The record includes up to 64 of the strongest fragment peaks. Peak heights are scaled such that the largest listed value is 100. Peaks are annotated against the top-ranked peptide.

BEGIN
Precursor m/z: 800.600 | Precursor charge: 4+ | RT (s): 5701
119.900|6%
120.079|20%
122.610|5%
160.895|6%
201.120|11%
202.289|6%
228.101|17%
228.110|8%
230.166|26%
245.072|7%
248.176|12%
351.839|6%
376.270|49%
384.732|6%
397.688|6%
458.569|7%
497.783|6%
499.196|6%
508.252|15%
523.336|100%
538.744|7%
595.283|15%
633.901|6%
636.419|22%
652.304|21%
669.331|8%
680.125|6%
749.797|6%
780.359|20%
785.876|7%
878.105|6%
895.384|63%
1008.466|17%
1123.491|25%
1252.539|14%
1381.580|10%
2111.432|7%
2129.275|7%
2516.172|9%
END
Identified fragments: {"y1": 376.270, "y2": 523.336, "y3": 636.419, "b2": 508.252, "b3": 595.283, "b4": 652.304, "b5": 780.359, "b6": 895.384, "b7": 1008.466, "b8": 1123.491, "b9": 1252.539, "b10": 1381.580, "internal DE": 245.072, "immonium F": 120.079, "tag ion": 230.166}
What it could be:
* [+229.1629]-YDSGQDLDEEGM[+15.9949]NMGDFDANNIFK[+229.1629], 0.50
* [+229.1629]-YDSGQDLDEEGMNM[+15.9949]GDFDANNIFK[+229.1629], 0.50

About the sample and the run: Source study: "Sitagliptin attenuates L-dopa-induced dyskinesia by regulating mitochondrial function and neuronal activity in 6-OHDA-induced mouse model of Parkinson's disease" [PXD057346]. The biological source of the sample is Mus musculus. The peptides result from digestion with trypsin. Peptides were fragmented with HCD and the spectra were recorded on Orbitrap Exploris 240.